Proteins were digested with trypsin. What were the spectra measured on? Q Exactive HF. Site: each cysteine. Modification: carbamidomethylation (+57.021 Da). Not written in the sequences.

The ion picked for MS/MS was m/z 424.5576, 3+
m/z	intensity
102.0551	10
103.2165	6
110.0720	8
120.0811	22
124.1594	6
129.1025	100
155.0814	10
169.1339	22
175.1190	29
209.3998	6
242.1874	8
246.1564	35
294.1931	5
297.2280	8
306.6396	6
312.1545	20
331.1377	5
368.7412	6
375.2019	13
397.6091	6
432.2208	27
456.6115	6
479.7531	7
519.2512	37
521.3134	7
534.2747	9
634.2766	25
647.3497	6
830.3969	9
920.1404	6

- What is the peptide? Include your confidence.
  EALKPVDSGEAR
Estimated confidence: 0.99

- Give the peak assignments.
  102.0551 a1, 175.1190 y1, 242.1874 internal LK, 246.1564 y2, 312.1545 internal PVD, 375.2019 y3, 432.2208 y4, 479.7531 y9²⁺, 519.2512 y5, 521.3134 b5-H2O, 634.2766 y6, 830.3969 y8

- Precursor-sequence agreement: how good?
  By calculation the m/z is 424.5579, which means an error of -0.6 ppm.

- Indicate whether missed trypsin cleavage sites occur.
  It has none.

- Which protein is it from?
  Elongator complex protein 6 (ELP6, Q0PNE2), residues 124 to 135.

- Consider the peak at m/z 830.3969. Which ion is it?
  The annotation at m/z 830.3969 is y8, which stands for the last 8 residues (PVDSGEAR), charge 1+.